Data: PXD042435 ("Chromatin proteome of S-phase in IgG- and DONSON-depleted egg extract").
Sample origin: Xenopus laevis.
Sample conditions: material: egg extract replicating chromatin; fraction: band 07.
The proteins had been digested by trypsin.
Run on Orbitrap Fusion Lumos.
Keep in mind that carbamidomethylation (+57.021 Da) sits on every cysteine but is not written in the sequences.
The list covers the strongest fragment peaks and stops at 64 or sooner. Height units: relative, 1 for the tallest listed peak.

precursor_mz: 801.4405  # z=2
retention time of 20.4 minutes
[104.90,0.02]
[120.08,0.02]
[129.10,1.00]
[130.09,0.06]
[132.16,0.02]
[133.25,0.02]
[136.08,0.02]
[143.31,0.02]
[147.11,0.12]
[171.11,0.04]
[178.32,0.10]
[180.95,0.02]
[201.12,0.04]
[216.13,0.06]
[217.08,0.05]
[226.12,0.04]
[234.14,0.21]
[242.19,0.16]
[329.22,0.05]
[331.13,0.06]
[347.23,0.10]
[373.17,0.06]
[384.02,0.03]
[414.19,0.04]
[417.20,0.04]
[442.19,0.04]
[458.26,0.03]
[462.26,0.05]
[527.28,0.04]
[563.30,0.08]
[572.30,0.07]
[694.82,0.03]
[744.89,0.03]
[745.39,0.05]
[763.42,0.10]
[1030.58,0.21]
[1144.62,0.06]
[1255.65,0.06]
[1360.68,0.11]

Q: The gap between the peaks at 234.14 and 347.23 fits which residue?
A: A residue mass of 113.08, that of leucine or isoleucine (L/I), matches the observed gap of 113.09.

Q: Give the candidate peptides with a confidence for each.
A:
  IKSENPGISITDLSK - near certain, 99%

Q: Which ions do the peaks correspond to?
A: y1-H2O at 129.10 | y1-NH3 at 130.09 | y1 at 147.11 | internal-GI at 171.11 | internal-IS at 201.12 | y2-H2O at 216.13 | internal-SE at 217.08 | y2 at 234.14 | b2 at 242.19 | b3 at 329.22 | internal-SEN at 331.13 | y3 at 347.23 | internal-SITD at 417.20 | b4 at 458.26 | y4 at 462.26 | y5 at 563.30 | b5 at 572.30 | y14++ at 744.89 | y14++ isotope at 745.39 | y7 at 763.42 | y10 at 1030.58 | y11 at 1144.62 | b12 at 1255.65 | y13 at 1360.68